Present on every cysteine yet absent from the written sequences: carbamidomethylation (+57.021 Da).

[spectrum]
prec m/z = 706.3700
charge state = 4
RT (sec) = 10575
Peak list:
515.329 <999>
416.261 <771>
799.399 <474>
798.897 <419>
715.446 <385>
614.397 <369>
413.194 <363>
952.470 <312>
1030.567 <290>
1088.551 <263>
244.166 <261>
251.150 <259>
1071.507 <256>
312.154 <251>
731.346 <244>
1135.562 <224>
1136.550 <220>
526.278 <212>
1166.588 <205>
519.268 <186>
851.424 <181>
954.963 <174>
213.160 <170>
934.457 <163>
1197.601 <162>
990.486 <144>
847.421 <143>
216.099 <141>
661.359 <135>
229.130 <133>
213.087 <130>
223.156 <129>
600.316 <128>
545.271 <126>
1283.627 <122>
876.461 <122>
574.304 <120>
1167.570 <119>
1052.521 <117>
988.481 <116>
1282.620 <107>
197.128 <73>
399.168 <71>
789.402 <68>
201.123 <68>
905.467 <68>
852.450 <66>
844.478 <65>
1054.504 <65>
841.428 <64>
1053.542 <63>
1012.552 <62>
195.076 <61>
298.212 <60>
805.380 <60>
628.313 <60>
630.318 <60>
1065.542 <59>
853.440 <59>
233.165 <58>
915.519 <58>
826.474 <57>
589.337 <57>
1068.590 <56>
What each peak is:
  416.261 y4
  515.329 y5 +V
  614.397 y6 +V
  715.446 y7 +T
  844.478 y8 +E
  915.519 y9 +A
  1030.567 y10 +D
  413.194 b3 +FQH
  526.278 b4 +L
  876.461 b7 +HGR
  798.897 b13²⁺
  847.421 b14²⁺ +P
  1054.504 b18²⁺
  229.130 y2-NH3
  826.474 y8-H2O
  1012.552 y10-H2O
  1053.542 b9-NH3
  197.128 internal PV
  201.123 internal TV
  213.087 internal DP
  223.156 internal HL-CO
  251.150 internal HL
  312.154 internal DPV
  399.168 internal PWD
  799.399 b13²⁺ 13C
Top candidate: FQHLHGRPPQPWDPVDAETVVGLAR [0.99]
Error: +3.4 ppm
Share of listed intensity explained: 53%
Source protein: Ubiquitin-like modifier-activating enzyme 7 (UBA7, P41226)
Residues whose order the peaks leave open: F1-H3, H5-R7, P8-D13, G22-R25

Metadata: Organism(s): Homo sapiens. The peptides result from digestion with trypsin. Peptides were fragmented with HCD.